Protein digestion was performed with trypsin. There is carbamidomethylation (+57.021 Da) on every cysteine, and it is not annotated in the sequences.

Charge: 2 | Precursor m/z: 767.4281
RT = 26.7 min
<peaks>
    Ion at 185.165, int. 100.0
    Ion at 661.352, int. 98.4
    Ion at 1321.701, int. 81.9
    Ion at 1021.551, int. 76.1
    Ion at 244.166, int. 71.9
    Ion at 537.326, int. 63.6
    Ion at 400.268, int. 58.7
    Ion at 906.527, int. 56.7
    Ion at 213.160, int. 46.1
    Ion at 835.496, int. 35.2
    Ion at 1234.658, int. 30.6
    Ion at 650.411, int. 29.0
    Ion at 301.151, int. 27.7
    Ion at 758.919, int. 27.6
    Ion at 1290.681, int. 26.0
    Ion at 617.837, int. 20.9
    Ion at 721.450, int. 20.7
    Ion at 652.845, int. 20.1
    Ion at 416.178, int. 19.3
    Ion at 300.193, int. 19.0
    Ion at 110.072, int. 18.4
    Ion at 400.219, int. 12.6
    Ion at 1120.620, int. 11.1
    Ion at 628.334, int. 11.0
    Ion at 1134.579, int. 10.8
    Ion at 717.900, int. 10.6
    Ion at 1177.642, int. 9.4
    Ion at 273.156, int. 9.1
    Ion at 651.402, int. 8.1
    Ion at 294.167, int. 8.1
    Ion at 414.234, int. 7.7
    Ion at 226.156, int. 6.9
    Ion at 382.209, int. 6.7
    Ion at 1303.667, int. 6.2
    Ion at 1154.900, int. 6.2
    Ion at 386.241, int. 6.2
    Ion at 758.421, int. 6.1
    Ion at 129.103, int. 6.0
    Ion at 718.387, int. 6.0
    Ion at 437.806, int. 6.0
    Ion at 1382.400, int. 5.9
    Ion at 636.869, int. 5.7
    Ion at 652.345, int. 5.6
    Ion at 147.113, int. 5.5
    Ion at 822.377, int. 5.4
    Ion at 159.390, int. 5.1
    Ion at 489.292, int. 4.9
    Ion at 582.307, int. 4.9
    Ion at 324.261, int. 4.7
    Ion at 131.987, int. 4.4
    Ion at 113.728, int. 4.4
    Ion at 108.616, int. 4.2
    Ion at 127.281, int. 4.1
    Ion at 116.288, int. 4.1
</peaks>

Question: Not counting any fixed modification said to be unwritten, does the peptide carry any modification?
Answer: No, there is none to report.

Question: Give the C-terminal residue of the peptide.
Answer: Lysine, written K.

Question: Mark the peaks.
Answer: 147.113 (y1), 244.166 (y2), 400.268 (y3), 537.326 (y4), 650.411 (y5), 721.450 (y6), 835.496 (y7), 906.527 (y8), 1021.551 (y9), 1120.620 (y10), 1177.642 (y11), 1234.658 (y12), 617.837 (y12²⁺), 1321.701 (y13), 661.352 (y13²⁺), 717.900 (y14²⁺), 213.160 (b2), 300.193 (b3), 414.234 (b5), 628.334 (b7), 1134.579 (b12), 1290.681 (b13), 129.103 (y1-H2O), 226.156 (y2-H2O), 652.345 (y13-H2O²⁺), 652.845 (y13-NH3²⁺), 185.165 (a2), 386.241 (a5), 758.421 (p-H2O²⁺), 758.919 (p-NH3²⁺), 294.167 (int(HR)), 301.151 (int(SGGV)), 110.072 (immonium H)

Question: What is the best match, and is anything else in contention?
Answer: VLSGGVDANALHRPK, 0.99